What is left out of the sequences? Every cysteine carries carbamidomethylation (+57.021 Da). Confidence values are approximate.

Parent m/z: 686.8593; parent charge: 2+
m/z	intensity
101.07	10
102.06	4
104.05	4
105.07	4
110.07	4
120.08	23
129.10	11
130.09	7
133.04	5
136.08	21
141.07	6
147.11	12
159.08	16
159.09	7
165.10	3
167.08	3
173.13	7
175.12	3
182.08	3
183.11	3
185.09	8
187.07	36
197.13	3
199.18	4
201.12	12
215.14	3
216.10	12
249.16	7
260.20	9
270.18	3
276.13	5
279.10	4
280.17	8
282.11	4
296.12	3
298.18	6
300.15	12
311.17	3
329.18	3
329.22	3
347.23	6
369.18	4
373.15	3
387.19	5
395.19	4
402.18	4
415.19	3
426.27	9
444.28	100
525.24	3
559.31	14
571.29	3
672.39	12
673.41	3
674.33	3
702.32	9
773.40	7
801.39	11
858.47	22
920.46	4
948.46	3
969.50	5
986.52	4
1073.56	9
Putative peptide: GELSQWIDPSIK (confidence 0.99)
PTMs: none
Chemical formula: C62H97N15O20
Calculated monoisotopic mass: 1371.7034 Da
Precursor error: +0.4 ppm
Intensity explained: 69%
Bond coverage: 10 of 11
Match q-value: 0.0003
Residues the ladder does not order: G1-E2
Peak annotations: 101.07 = immonium Q; 102.06 = immonium E; 129.10 = y1-H2O; 130.09 = y1-NH3; 147.11 = y1; 159.08 = a2; 159.09 = immonium W; 167.08 = int. PS-H2O; 173.13 = int. LS-CO; 183.11 = int. LS-H2O; 185.09 = int. PS; 187.07 = b2; 201.12 = int. LS; 216.10 = int. SQ; 260.20 = y2; 280.17 = int. PSI-H2O; 298.18 = int. PSI; 300.15 = b3; 311.17 = int. LSQ-H2O; 329.18 = int. LSQ; 329.22 = y3-H2O; 347.23 = y3; 369.18 = b4-H2O; 402.18 = int. SQW; 415.19 = int. WID; 426.27 = y4-H2O; 444.28 = y4; 559.31 = y5; 672.39 = y6; 858.47 = y7; 969.50 = y8-NH3; 986.52 = y8; 1073.56 = y9

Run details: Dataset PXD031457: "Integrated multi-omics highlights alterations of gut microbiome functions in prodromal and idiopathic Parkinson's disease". Experimental condition: organism: human gut metagenome; material: feces. Protein cleavage by trypsin. Data were collected on Q Exactive HF.